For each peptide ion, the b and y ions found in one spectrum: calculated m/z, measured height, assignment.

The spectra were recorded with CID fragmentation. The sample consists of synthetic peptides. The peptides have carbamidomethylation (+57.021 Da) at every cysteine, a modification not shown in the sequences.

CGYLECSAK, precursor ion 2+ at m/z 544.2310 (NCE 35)
* {218.0594, 18} b2
* {305.1819, 8} y3
* {354.1733, 3} y6 2+
* {381.1227, 85} b3
* {464.2157, 3} y8 2+
* {465.2126, 34} y4
* {494.2068, 15} b4
* {594.2552, 63} y5
* {623.2494, 8} b5
* {707.3392, 100} y6
* {783.2800, 4} b6
* {870.3121, 44} b7
* {927.4241, 8} y8
* {941.3492, 7} b8

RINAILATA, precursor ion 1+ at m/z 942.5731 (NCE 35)
* {270.1924, 4} b2
* {384.2354, 19} b3
* {455.2725, 26} b4
* {488.3079, 1} y5
* {568.3566, 30} b5
* {681.4406, 43} b6
* {752.4777, 55} b7
* {786.4720, 2} y8
* {853.5254, 100} b8

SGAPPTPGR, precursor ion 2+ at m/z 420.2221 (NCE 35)
* {216.0979, 3} b3
* {312.6768, 1} y6 2+
* {313.1506, 100} b4
* {329.1932, 3} y3
* {348.1954, 6} y7 2+
* {511.2511, 2} b6
* {527.2936, 5} y5
* {624.3464, 8} y6

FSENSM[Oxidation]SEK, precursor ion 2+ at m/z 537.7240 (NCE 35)
* {235.1077, 54} b2
* {276.1554, 7} y2
* {356.1525, 4} y6 2+
* {363.1874, 32} y3
* {364.1503, 14} b3
* {420.6738, 11} y7 2+
* {478.1932, 29} b4
* {510.2228, 43} y4
* {565.2253, 4} b5
* {597.2549, 43} y5
* {711.2978, 61} y6
* {712.2607, 68} b6
* {799.2927, 7} b7
* {840.3404, 100} y7
* {927.3724, 39} y8
* {928.3353, 50} b8